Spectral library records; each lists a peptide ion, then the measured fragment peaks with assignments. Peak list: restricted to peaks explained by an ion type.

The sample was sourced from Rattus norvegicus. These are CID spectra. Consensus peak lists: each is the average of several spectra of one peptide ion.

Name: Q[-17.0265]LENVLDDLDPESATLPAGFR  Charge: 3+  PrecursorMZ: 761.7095
227.100 18 internal-PE
354.167 18 b3
468.200 40 b4
530.267 16 y5-NH3
547.300 100 y5
567.267 93 b5
573.300 28 y11++
660.400 36 y6
680.367 33 b6
802.367 22 y15++
832.467 28 y8
858.933 40 y16++
910.400 16 b8
919.500 34 y9
1023.500 17 b9
1048.567 15 y10
1127.600 12 y11-H2O
1145.567 44 y11
1260.633 10 y12
Estimated probability: 0.99

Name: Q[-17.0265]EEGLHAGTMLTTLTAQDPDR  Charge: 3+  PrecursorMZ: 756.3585
315.133 18 internal-AQD
370.133 31 b3
387.200 92 y3
502.233 45 y4
630.267 59 y5
677.300 37 b6
701.300 82 y6
750.367 37 precursor-H2O+++
802.367 100 y7
888.367 40 b9-H2O
906.400 44 b9
915.467 45 y8
1037.433 71 b10
1117.567 39 y10
1150.500 86 b11
1334.600 46 b13-H2O
1352.633 18 b13
Estimated probability: 0.99